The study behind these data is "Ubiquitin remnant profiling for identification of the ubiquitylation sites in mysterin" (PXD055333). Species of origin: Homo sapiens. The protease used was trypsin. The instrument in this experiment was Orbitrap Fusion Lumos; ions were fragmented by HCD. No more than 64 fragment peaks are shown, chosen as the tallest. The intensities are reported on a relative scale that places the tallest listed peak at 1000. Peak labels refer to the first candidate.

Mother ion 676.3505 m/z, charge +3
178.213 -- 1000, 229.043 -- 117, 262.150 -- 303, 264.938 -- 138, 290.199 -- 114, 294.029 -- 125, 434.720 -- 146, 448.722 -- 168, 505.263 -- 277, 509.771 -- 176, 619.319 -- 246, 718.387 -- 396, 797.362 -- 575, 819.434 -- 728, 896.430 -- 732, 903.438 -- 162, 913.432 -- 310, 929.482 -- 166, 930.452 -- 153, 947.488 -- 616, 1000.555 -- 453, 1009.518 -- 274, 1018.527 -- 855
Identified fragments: 262.150 -> y2 +SR, 619.319 -> y4 +K[GG]D, 718.387 -> y5 +V, 819.434 -> y6 +T, 947.488 -> y7 +Q, 1018.527 -> y8 +A, 509.771 -> y8++, 797.362 -> b7, 896.430 -> b8 +V, 448.722 -> b8++, 1009.518 -> b9 +L, 505.263 -> b9++, 929.482 -> y7-H2O
Peptide: SLHDALC[Carbamidomethyl]VLAQTVK[GG]DSR
Est. probability: 99%
Modifications: carbamidomethylation on C7 and a diglycine remnant of ubiquitin on K14; Formula: C84H143N27O29S; Precursor error: +1.5 ppm; Share of listed intensity explained: 67%; Backbone bonds with an ion: 8 of 16; Source protein: T-complex protein 1 subunit beta (CCT2, P78371); Position in protein: 389-405; Neutral mass: 2026.030 Da; Residues whose order the peaks leave open: S1-C7, K14-D15, S16-R17